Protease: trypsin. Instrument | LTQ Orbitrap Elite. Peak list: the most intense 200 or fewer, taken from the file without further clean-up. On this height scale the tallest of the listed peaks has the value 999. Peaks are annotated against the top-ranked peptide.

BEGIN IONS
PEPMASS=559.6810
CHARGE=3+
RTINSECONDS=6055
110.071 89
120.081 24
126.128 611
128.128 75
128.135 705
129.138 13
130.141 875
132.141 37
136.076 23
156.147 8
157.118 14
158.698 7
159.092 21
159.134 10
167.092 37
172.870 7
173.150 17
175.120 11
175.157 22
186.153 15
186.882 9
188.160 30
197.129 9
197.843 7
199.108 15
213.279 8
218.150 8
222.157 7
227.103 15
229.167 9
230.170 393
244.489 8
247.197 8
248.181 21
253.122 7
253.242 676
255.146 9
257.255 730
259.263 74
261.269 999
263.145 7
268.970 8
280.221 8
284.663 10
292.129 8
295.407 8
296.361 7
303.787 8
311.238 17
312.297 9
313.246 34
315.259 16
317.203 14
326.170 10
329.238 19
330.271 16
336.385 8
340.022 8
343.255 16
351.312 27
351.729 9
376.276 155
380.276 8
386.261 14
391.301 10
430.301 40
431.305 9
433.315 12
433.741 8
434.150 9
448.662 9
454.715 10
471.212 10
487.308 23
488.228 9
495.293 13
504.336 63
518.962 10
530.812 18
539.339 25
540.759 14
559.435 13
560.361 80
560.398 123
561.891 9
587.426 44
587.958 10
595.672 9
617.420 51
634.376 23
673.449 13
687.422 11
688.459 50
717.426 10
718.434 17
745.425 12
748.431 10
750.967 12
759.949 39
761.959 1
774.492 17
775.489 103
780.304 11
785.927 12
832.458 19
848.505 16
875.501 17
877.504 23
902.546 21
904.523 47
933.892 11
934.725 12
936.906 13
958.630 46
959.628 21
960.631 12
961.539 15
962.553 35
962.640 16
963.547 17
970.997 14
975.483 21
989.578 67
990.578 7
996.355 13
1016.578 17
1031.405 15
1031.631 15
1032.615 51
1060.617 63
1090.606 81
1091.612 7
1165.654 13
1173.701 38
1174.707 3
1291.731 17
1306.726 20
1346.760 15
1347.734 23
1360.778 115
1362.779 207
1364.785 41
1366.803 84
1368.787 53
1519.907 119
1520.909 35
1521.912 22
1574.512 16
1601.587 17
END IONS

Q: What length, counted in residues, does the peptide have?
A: A total of 8 residues.

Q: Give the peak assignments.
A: reporter ion at 126.128; reporter ion at 128.128; reporter ion at 128.135; reporter ion at 129.138; reporter ion at 130.141; W immonium at 159.092; whole tag at 230.170; y1+ at 376.276; y2-NH3+ at 487.308; b4++ at 495.293; y2+ at 504.336; b5++ at 530.812; b1+ at 587.426; y3+ at 617.420; y4+ at 688.459; y5+ at 775.489; b3+ at 902.546; y6+ at 904.523; b4+ at 989.578; b4+ M+1 at 990.578; a5+ at 1032.615; b5+ at 1060.617; y7+ at 1090.606; y7+ M+1 at 1091.612; b6+ at 1173.701; b6+ M+1 at 1174.707

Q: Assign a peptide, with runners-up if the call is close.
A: (tmt)-K(tmt)WESALQK(tmt)
Confidence in the match: 0.99